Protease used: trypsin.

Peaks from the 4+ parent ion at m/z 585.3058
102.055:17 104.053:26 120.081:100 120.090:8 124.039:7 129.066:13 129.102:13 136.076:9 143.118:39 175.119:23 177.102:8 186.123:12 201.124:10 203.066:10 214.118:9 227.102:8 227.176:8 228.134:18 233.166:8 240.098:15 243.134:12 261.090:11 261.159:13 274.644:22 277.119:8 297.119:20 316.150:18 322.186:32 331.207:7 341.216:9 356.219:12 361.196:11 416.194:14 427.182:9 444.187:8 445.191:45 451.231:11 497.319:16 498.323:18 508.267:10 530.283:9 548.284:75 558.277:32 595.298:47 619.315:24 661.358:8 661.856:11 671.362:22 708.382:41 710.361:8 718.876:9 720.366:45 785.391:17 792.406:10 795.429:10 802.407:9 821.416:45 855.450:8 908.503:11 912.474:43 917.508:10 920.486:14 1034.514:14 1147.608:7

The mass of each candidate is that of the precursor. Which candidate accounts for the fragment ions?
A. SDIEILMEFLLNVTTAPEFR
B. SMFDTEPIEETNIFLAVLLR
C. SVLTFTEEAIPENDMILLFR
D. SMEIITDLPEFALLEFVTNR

A
Matched b and y ions: 17 for A, 1 for B, 2 for C and 1 for D.

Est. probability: 0.99
Identified fragments:
  175.119 y1
  322.186 y2
  451.231 y3
  548.284 y4
  274.644 y4(2+)
  619.315 y5
  720.366 y6
  821.416 y7
  920.486 y8
  1034.514 y9
  1147.608 y10
  203.066 b2
  316.150 b3
  445.191 b4
  558.277 b5
  671.362 b6
  802.407 b7
  427.182 b4-18
  530.283 a5
  186.123 internal-NV-28
  201.124 internal-VT
  214.118 internal-NV
  227.102 internal-PE
  227.176 internal-IL
  228.134 internal-LN
  233.166 internal-FL-28
  243.134 internal-IE
  261.090 internal-ME
  261.159 internal-FL
  277.119 internal-EF
  341.216 internal-LLN
  356.219 internal-IEI
  102.055 Imm-E
  104.053 Imm-M
  120.081 Imm-F